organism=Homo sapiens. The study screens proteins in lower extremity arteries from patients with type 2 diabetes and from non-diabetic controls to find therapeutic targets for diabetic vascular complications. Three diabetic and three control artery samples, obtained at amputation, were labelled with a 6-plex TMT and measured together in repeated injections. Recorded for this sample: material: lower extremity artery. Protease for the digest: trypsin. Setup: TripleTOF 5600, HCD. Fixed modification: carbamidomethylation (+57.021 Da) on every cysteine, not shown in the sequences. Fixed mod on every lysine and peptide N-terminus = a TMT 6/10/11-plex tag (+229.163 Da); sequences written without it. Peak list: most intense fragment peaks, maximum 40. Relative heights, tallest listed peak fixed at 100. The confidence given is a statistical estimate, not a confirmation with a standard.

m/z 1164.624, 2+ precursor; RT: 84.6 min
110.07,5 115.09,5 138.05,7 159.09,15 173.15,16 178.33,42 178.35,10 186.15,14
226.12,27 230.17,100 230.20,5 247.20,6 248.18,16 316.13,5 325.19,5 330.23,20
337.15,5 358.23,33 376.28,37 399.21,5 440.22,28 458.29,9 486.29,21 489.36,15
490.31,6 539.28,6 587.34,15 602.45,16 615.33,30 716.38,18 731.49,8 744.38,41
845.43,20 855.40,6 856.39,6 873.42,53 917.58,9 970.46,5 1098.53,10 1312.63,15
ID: QQEEEPQVDVWELLK - 99%
Intensity explained: 79%
Backbone bonds with an ion: 13 of 14
Source protein: Myosin-binding protein C, slow-type (MYBPC1, Q00872)
Position in protein: 201-215
Protein's organism: Homo sapiens
Observed mass: 2327.233 Da
Marked peaks: 159.09 (imm(W)), 226.12 (int PQ), 230.17 (tag ion), 316.13 (int WE), 325.19 (int PQV), 330.23 (a1), 358.23 (b1), 376.28 (y1), 440.22 (int PQVD), 458.29 (a2), 486.29 (b2), 489.36 (y2), 539.28 (int PQVDV), 587.34 (a3), 602.45 (y3), 615.33 (b3), 716.38 (a4), 731.49 (y4), 744.38 (b4), 845.43 (a5), 856.39 (b5-NH3), 873.42 (b5), 917.58 (y5), 970.46 (b6), 1098.53 (b7), 1312.63 (b9)